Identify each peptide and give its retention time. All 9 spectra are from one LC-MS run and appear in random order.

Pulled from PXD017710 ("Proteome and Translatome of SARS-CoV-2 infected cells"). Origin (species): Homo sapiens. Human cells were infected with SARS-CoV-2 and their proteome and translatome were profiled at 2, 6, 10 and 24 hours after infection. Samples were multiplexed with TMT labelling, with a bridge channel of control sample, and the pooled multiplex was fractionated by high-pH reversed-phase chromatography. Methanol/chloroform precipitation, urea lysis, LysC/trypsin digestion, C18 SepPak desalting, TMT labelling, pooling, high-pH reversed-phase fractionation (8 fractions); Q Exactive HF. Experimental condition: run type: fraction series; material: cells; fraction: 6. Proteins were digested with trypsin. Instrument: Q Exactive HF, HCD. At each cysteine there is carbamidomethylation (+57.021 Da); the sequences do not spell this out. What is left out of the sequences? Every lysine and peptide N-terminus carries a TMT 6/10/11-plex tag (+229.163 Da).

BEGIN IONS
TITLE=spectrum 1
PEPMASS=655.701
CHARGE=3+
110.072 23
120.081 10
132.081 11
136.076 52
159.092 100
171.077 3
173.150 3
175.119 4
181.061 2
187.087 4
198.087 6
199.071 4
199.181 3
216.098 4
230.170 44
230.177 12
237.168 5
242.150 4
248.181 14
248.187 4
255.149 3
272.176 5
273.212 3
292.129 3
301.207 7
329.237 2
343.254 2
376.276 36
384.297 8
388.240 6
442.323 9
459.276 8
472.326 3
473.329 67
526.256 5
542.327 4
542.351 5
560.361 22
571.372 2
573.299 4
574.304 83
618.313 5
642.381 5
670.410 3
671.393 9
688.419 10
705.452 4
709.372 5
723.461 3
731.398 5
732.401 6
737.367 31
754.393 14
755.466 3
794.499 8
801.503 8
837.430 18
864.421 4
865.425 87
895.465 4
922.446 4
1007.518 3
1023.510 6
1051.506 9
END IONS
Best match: ASADYQWLLQSPK (firm, 99%)
Fragment annotation:
| m/z | ion |
|---|---|
| 159.092 | imm. W |
| 865.425 | b6 |
| 574.304 | b4 |
| 473.329 | y2 |
| 136.076 | imm. Y |
| 230.170 | cleaved tag |
| 376.276 | y1 |
| 737.367 | b5 |
| 560.361 | y3 |
| 837.430 | a6 |
| 688.419 | y4 |
| 1051.506 | b7 |
| 671.393 | y4-NH3 |
| 801.503 | y5 |
| 459.276 | b3 |
| 301.207 | b1 |
| 198.087 | int. QS-H2O |
| 388.240 | b2 |
| 1023.510 | a7 |
| 237.168 | y2^2 |
| 709.372 | a5 |
| 542.351 | y3-H2O |
| 542.327 | y7-NH3^2 |
| 242.150 | int. LQ |
| 216.098 | int. QS |
| 670.410 | y4-H2O |
| 292.129 | int. YQ |
| 273.212 | a1 |
tR = 102.0 min

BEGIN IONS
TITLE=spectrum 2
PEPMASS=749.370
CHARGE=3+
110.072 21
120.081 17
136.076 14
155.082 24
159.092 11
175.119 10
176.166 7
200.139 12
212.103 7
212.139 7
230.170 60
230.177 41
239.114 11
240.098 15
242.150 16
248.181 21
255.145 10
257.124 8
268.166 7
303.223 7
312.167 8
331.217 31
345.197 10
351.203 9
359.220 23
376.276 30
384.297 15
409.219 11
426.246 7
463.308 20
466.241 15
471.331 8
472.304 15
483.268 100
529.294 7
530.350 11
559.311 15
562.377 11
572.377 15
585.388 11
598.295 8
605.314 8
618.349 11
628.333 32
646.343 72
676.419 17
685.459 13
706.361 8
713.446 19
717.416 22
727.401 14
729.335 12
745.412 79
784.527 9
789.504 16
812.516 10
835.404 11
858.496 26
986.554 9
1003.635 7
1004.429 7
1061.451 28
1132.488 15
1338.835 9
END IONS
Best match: TPMSVLQQAGGSMMDGPGPR (firm, 99%)
Fragment annotation:
| m/z | ion |
|---|---|
| 483.268 | y5 |
| 745.412 | b5 |
| 646.343 | b4 |
| 230.170 | cleaved tag |
| 628.333 | b4-H2O |
| 331.217 | b1 |
| 1061.451 | y11 |
| 858.496 | b6 |
| 155.082 | int. GP |
| 717.416 | a5 |
| 242.150 | int. LQ |
| 559.311 | b3 |
| 1132.488 | y12 |
| 466.241 | y5-NH3 |
| 727.401 | b5-H2O |
| 729.335 | y7 |
| 409.219 | y4-NH3 |
| 618.349 | a4 |
| 175.119 | y1 |
| 255.145 | y2-NH3 |
| 986.554 | b7 |
| 598.295 | y6 |
| 312.167 | y3-NH3 |
| 257.124 | int. QQ |
| 426.246 | y4 |
| 303.223 | a1 |
| 1004.429 | y10 |
| 212.103 | int. GPG |
tR = 103.5 min

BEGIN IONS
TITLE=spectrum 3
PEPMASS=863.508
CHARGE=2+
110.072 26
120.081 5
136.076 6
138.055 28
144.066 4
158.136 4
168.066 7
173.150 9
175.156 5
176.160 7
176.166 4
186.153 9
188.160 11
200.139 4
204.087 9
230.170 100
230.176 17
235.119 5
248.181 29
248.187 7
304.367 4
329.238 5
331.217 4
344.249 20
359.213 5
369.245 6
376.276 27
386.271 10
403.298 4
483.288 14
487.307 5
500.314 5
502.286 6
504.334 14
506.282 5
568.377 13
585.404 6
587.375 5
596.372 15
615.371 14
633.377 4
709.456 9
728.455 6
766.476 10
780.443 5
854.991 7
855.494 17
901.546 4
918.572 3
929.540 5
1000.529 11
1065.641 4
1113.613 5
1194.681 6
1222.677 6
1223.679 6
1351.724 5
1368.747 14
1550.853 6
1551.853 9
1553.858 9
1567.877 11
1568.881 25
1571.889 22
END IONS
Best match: RNIIGYFEQK (firm, 99%)
Fragment annotation:
| m/z | ion |
|---|---|
| 230.170 | cleaved tag |
| 376.276 | y1 |
| 596.372 | b3-NH3 |
| 483.288 | b2-NH3 |
| 615.371 | y3-H2O |
| 504.334 | y2 |
| 1000.529 | y6 |
| 386.271 | b1 |
| 766.476 | b5-NH3 |
| 709.456 | b4-NH3 |
| 854.991 | precursor-NH3^2 |
| 1223.679 | b8 iso1 |
| 1194.681 | a8 |
| 1222.677 | b8 |
| 136.076 | imm. Y |
| 585.404 | a3 |
| 500.314 | b2 |
| 780.443 | y4 |
| 1113.613 | y7 |
| 929.540 | b6-NH3 |
| 120.081 | imm. F |
| 487.307 | y2-NH3 |
| 633.377 | y3 |
tR = 76.6 min

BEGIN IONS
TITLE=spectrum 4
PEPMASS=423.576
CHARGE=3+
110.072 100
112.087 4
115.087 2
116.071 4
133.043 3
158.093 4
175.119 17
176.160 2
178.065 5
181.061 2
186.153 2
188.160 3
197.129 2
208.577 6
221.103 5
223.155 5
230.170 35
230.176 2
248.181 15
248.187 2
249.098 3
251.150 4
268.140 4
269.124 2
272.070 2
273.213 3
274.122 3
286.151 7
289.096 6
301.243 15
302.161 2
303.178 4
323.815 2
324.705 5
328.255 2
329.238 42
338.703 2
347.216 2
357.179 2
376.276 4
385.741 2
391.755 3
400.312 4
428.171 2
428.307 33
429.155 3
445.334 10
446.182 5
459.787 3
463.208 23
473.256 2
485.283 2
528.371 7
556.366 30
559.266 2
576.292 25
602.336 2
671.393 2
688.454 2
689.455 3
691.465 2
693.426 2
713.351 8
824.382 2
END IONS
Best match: VVQHLCQR (firm, 99%)
Fragment annotation:
| m/z | ion |
|---|---|
| 110.072 | imm. H |
| 329.238 | b1 |
| 230.170 | cleaved tag |
| 428.307 | b2 |
| 556.366 | b3 |
| 576.292 | y4 |
| 463.208 | y3 |
| 175.119 | y1 |
| 301.243 | a1 |
| 713.351 | y5 |
| 528.371 | a3 |
| 286.151 | y2-NH3 |
| 289.096 | int. CQ |
| 446.182 | y3-NH3 |
| 223.155 | int. HL-CO |
| 303.178 | y2 |
| 251.150 | int. HL |
| 400.312 | a2 |
| 112.087 | imm. R-NH3 |
| 158.093 | y1-NH3 |
| 133.043 | imm. C(cam) |
| 274.122 | int. LC |
| 559.266 | y4-NH3 |
| 693.426 | b4 |
| 357.179 | y5^2 |
| 338.703 | b4-NH3^2 |
| 347.216 | b4^2 |
| 824.382 | y6-NH3 |
tR = 16.6 min

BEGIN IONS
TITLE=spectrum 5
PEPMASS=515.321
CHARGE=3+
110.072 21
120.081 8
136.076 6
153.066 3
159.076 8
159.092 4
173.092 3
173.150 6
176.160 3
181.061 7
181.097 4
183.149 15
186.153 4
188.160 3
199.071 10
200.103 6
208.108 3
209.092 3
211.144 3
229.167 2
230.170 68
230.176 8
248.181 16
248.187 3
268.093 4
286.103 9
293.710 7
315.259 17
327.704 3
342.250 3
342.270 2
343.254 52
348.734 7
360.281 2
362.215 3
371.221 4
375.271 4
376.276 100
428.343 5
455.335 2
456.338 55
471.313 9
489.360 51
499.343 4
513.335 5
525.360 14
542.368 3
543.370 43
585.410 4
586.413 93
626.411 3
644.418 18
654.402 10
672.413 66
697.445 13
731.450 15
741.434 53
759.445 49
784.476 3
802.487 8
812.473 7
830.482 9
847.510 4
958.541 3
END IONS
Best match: LLSESAQPLK (firm, 99%)
Fragment annotation:
| m/z | ion |
|---|---|
| 376.276 | y1 |
| 586.413 | y3 |
| 230.170 | cleaved tag |
| 672.413 | b4 |
| 456.338 | b2 |
| 741.434 | b5-H2O |
| 343.254 | b1 |
| 489.360 | y2 |
| 759.445 | b5 |
| 543.370 | b3 |
| 644.418 | a4 |
| 315.259 | a1 |
| 183.149 | int. PL-CO |
| 731.450 | a5 |
| 525.360 | b3-H2O |
| 697.445 | y4-NH3 |
| 654.402 | b4-H2O |
| 830.482 | b6 |
| 802.487 | a6 |
| 159.076 | int. SA |
| 293.710 | y3^2 |
| 812.473 | b6-H2O |
| 200.103 | int. AQ |
| 428.343 | a2 |
| 958.541 | b7 |
| 211.144 | int. PL |
tR = 73.7 min

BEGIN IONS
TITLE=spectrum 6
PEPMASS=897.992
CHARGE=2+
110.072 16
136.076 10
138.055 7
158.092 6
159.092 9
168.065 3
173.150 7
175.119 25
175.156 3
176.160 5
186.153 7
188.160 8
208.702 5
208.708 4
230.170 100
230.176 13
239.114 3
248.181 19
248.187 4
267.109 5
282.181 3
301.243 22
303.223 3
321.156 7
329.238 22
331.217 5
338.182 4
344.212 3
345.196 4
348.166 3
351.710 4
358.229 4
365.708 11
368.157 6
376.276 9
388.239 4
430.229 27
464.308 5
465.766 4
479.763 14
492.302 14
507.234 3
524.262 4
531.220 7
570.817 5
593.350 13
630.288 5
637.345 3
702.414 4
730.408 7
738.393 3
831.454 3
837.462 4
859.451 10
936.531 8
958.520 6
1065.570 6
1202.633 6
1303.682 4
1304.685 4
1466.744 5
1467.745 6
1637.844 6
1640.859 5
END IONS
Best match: VYTHEVVTLWYR (firm, 99%)
Fragment annotation:
| m/z | ion |
|---|---|
| 230.170 | cleaved tag |
| 175.119 | y1 |
| 329.238 | b1 |
| 301.243 | a1 |
| 110.072 | imm. H |
| 492.302 | b2 |
| 479.763 | b6^2 |
| 593.350 | b3 |
| 136.076 | imm. Y |
| 859.451 | b5 |
| 159.092 | imm. W |
| 936.531 | y7 |
| 531.220 | int. YTHE |
| 730.408 | b4 |
| 321.156 | y2-NH3 |
| 1467.745 | y11 iso1 |
| 368.157 | int. THE |
| 158.092 | y1-NH3 |
| 958.520 | b6 |
| 1202.633 | y9 |
| 1065.570 | y8 |
| 570.817 | b8-H2O^2 |
| 1466.744 | y11 |
| 464.308 | a2 |
| 267.109 | int. HE |
| 1304.685 | y10 iso1 |
| 338.182 | y2 |
| 837.462 | y6 |
| 1303.682 | y10 |
| 524.262 | y3 |
| 702.414 | a4 |
| 239.114 | int. TH |
| 637.345 | y4 |
| 507.234 | y3-NH3 |
| 738.393 | y5 |
| 831.454 | a5 |
tR = 84.7 min

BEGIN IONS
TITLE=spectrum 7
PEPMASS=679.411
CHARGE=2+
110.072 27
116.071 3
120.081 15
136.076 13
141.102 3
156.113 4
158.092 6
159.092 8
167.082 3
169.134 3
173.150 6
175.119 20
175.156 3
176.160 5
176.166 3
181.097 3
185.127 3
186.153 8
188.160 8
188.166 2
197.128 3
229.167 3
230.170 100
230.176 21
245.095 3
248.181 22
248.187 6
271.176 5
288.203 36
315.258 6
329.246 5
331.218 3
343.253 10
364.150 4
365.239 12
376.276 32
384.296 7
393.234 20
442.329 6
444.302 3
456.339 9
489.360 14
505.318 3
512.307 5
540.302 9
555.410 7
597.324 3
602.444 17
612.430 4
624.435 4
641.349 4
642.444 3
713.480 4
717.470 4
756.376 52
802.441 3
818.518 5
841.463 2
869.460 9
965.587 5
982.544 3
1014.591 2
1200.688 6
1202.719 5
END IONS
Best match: YFTDIIK (firm, 99%)
Fragment annotation:
| m/z | ion |
|---|---|
| 230.170 | cleaved tag |
| 756.376 | b4 |
| 376.276 | y1 |
| 393.234 | b1 |
| 602.444 | y3 |
| 120.081 | imm. F |
| 489.360 | y2 |
| 136.076 | imm. Y |
| 365.239 | a1 |
| 869.460 | b5 |
| 540.302 | b2 |
| 965.587 | y6 |
| 818.518 | y5 |
| 512.307 | a2 |
| 641.349 | b3 |
| 364.150 | int. FTD |
| 717.470 | y4 |
| 982.544 | b6 |
| 841.463 | a5 |
tR = 95.3 min

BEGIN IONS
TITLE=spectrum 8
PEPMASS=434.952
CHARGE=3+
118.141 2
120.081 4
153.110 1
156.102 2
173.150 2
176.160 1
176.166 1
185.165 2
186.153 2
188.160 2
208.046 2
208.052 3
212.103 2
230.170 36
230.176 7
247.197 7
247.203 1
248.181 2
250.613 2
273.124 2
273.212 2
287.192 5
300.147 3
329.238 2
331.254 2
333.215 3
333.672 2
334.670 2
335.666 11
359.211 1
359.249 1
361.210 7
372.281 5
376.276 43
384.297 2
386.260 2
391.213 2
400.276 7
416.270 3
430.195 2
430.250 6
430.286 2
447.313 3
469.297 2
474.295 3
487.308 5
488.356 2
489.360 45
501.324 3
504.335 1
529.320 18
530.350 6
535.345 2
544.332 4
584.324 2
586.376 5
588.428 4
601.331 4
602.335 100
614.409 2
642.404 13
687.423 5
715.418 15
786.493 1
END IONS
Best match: GISDLVLK (firm, 99%)
Fragment annotation:
| m/z | ion |
|---|---|
| 602.335 | b4 |
| 489.360 | y2 |
| 376.276 | y1 |
| 230.170 | cleaved tag |
| 715.418 | b5 |
| 400.276 | b2 |
| 487.308 | b3 |
| 687.423 | a5 |
| 287.192 | b1 |
| 372.281 | a2 |
| 588.428 | y3 |
| 584.324 | b4-H2O |
| 469.297 | b3-H2O |
| 359.249 | y1-NH3 |
tR = 88.3 min

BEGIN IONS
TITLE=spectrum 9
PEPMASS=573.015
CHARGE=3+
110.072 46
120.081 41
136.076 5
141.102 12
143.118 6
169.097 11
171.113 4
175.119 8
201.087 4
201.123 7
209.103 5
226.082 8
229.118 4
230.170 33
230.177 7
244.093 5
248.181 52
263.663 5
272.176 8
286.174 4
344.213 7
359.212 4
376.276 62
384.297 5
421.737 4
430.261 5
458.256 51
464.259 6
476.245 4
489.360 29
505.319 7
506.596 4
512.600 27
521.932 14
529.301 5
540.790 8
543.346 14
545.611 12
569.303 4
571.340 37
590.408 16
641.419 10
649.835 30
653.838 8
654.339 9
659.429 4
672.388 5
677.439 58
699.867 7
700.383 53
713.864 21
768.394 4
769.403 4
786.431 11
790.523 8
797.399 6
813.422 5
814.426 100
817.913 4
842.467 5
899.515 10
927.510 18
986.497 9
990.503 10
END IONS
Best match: NNIENLISTLK (firm, 99%)
Fragment annotation:
| m/z | ion |
|---|---|
| 814.426 | b5 |
| 376.276 | y1 |
| 677.439 | y4 |
| 700.383 | b4 |
| 458.256 | b2 |
| 571.340 | b3 |
| 230.170 | cleaved tag |
| 489.360 | y2 |
| 927.510 | b6 |
| 590.408 | y3 |
| 543.346 | a3 |
| 786.431 | a5 |
| 899.515 | a6 |
| 790.523 | y5 |
| 226.082 | int. EN-H2O |
| 344.213 | b1 |
| 201.123 | int. IS |
| 797.399 | b5-NH3 |
| 672.388 | a4 |
| 244.093 | int. EN |
| 430.261 | a2 |
| 659.429 | y4-H2O |
tR = 118.8 min